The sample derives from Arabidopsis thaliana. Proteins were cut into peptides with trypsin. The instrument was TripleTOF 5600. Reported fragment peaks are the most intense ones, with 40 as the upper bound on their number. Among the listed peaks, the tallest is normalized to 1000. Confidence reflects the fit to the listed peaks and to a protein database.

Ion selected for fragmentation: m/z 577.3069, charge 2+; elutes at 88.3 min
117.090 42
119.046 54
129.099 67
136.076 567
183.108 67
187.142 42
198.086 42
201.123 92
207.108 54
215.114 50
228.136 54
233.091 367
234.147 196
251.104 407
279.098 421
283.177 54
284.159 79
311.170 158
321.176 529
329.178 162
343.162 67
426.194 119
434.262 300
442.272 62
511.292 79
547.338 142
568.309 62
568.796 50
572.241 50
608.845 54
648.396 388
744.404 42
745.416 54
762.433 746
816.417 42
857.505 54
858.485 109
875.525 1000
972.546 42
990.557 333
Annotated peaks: Y immonium at 136.08, internal IS at 201.12, internal LN at 228.14, y2 at 234.15, a2 at 251.10, b2 at 279.10, y3 at 321.18, internal DLN at 343.16, y4 at 434.26, y5 at 547.34, parent-18^2+ at 568.31, parent-17^2+ at 568.80, y6 at 648.40, y7-17 at 745.42, y7 at 762.43, b7-17 at 816.42, y8-18 at 857.51, y8-17 at 858.49, y8 at 875.53, y9-18 at 972.55, y9 at 990.56
Putative peptide: YDLNTIISSK
Probability: 99%
Competing matches: n/a
Molecular formula: C51H84N12O18
Calculated monoisotopic mass: 1152.6027 Da
Explained intensity: 77%
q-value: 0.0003
Precursor neutral mass: 1152.599 Da
Residues the ladder does not order: S9-K10